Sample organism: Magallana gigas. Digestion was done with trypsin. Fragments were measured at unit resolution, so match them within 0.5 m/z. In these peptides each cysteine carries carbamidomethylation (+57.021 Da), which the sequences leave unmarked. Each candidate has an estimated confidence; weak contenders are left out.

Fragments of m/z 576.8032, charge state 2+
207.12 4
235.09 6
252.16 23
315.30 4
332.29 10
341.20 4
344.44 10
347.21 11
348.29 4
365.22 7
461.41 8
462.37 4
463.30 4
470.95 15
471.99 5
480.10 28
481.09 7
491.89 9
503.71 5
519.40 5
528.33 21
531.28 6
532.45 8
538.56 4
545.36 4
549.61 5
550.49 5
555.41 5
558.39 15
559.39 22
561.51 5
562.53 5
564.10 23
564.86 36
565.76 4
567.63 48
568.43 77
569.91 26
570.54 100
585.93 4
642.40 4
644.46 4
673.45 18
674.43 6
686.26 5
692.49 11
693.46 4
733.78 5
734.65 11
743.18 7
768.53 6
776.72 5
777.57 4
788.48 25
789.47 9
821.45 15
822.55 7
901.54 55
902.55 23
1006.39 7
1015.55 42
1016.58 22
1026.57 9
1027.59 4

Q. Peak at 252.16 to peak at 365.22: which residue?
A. Peak-to-peak difference 113.06; matches leucine or isoleucine (L/I), residue mass 113.08.

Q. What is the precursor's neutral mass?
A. Neutral mass: 1151.592 Da; formula: (m/z − 1.00728) × 2.

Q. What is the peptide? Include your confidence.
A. HNLDVLENAK (firm, 99%)

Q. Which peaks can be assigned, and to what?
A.
235.09,b2-NH3
252.16,b2
315.30,y3-NH3
332.29,y3
347.21,b3-H2O
365.22,b3
461.41,y4
463.30,b4-NH3
567.63,precursor-H2O^2+
673.45,y6
692.49,b6
693.46,b6 isotope
788.48,y7
789.47,y7 isotope
821.45,b7
822.55,b7 isotope
901.54,y8
902.55,y8 isotope
1015.55,y9
1016.58,y9 isotope

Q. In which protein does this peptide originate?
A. SH3 domain-containing protein (A0A8W8NG42), residues 734 to 743.

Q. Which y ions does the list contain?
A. y3, y4, y6, y7, y8 and y9.

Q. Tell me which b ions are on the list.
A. b2, b3, b6 and b7.

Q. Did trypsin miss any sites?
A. No.